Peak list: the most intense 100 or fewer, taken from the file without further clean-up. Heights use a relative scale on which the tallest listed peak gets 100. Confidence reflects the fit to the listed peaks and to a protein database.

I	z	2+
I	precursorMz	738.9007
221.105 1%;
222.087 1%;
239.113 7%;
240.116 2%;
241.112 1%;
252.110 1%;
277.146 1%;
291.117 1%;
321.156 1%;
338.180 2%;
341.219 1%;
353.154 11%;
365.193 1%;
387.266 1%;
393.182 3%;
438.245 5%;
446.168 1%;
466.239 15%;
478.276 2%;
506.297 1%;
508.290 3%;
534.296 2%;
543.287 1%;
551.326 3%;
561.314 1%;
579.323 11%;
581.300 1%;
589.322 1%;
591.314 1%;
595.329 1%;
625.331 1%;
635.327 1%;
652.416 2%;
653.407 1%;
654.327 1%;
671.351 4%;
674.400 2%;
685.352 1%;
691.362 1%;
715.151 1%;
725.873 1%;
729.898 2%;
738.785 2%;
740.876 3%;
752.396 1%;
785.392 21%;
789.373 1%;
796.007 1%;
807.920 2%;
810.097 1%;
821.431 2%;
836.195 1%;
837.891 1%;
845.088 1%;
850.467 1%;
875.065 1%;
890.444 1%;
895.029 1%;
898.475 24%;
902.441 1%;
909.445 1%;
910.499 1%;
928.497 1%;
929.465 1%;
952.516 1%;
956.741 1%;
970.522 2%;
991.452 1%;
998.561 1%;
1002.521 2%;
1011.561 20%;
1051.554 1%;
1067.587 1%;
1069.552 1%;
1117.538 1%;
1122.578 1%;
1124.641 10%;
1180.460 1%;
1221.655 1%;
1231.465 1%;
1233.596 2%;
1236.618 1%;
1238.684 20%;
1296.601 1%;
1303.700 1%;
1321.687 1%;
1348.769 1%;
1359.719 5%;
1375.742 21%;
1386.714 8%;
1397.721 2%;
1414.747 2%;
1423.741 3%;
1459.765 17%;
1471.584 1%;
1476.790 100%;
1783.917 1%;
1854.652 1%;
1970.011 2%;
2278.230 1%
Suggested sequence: THNLLLNYGLYR
P(correct): 99%
Other possibilities: -
Mods: none | Chemical formula: C68H105N19O18 | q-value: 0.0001 | Measured neutral mass: 1475.787 Da | Cleavage: one end was not made by the enzyme | Stretches of unproven order: G9-L10, Y11-R12
Fragment annotation: 1476.790 = parent+, 898.475 = y7+, 785.392 = y6+, 1375.742 = y11+, 1011.561 = y8+, 1238.684 = y10+, 466.239 = b4+, 579.323 = b5+, 353.154 = b3+, 1124.641 = y9+, 239.113 = b2+, 438.245 = a4+, 671.351 = y5+, 551.326 = a5+, 508.290 = y4+, 674.400 = b6-H2O+, 729.898 = parent-H2O++, 240.116 = b2+ isotope, 478.276 = int. HNLL, 338.180 = y2+, 654.327 = y5-NH3+, 365.193 = int. HNL, 341.219 = int. NLL, 252.110 = int. HN, 221.105 = b2-H2O+, 321.156 = y2-NH3+, 561.314 = b5-H2O+, 1221.655 = y10-NH3+

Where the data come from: The sample is from Mus musculus. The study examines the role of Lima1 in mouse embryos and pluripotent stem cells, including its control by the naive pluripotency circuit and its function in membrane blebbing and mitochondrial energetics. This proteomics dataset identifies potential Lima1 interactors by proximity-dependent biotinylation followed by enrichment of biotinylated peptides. Sample details: treatment: proximity-dependent biotinylation of Lima1 interactors; extract: anti-biotin antibody enrichment of biotinylated peptides. The protein sample was treated with trypsin for digestion. For these measurements the instrument was timsTOF Pro. Multiply charged fragments may be listed at their singly charged m/z, since the data were charge-deconvoluted.